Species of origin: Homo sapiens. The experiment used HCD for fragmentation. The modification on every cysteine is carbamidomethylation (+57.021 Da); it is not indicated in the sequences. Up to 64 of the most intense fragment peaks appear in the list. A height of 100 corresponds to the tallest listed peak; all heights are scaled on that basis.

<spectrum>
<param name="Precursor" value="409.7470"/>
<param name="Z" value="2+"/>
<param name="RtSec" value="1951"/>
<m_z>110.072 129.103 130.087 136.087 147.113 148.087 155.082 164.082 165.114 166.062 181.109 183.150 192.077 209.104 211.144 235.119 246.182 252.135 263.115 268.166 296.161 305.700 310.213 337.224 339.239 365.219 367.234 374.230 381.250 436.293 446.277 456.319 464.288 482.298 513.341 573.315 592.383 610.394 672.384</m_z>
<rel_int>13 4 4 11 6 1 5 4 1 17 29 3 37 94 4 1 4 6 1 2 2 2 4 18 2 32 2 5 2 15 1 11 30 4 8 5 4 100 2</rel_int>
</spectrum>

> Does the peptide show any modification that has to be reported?
The answer is no.

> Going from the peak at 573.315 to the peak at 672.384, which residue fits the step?
For a gap of 99.069, the match is valine (V), with residue mass 99.068.

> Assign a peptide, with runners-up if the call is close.
AHPGPLVK
Probability correct: 0.99

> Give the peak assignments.
110.072 immonium H | 129.103 y1-H2O | 130.087 y1-NH3 | 147.113 y1 | 155.082 internal PG | 181.109 a2 | 183.150 internal PL-CO | 209.104 b2 | 211.144 internal PL | 235.119 internal HP | 246.182 y2 | 252.135 internal PGP | 268.166 internal GPL | 305.700 y6(2+) | 310.213 internal PLV | 365.219 internal PGPL | 367.234 internal GPLV | 374.230 y7(2+) | 456.319 y4 | 464.288 internal PGPLV | 513.341 y5 | 573.315 b6 | 610.394 y6 | 672.384 b7

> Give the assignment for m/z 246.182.
m/z 246.182 represents y2, namely the last 2 residues (VK), charge 1+.

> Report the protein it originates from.
Killer cell immunoglobulin-like receptor 3DS1 (KIR3DS1, Q14943), residues 128 to 135 (shared; other genes: 5).

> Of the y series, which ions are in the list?
y1, y2, y4, y5, y6 and y7.